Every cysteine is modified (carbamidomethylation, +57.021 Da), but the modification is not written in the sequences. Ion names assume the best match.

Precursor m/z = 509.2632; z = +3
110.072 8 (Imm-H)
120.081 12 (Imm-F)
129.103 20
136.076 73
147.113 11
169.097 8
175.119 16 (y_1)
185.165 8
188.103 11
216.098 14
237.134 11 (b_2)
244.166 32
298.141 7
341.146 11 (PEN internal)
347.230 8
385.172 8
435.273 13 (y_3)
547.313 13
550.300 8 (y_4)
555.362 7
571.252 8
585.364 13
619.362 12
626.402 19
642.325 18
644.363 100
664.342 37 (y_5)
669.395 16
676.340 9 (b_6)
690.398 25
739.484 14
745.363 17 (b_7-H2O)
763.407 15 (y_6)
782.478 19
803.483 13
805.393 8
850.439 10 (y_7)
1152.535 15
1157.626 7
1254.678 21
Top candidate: VHPENVSVNDFLR
P(correct): 99%
Mods: none
Elemental formula: C67H104N20O21
Monoisotopic mass: 1524.7685 Da
Cleavages seen: 7 of 12
Precursor neutral mass: 1524.768 Da
Order not fixed by the main ion series: V1-H2, P3-V6, F11-L12

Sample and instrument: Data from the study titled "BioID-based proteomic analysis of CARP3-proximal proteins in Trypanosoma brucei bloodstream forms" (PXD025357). The sample material stems from Trypanosoma brucei. Sample conditions: material: cells; time: bloodstream form. Enzymatic digestion was performed using trypsin. The instrument in this experiment was Q Exactive. Where isotope peaks gave a fragment's charge, it was converted to its singly charged m/z.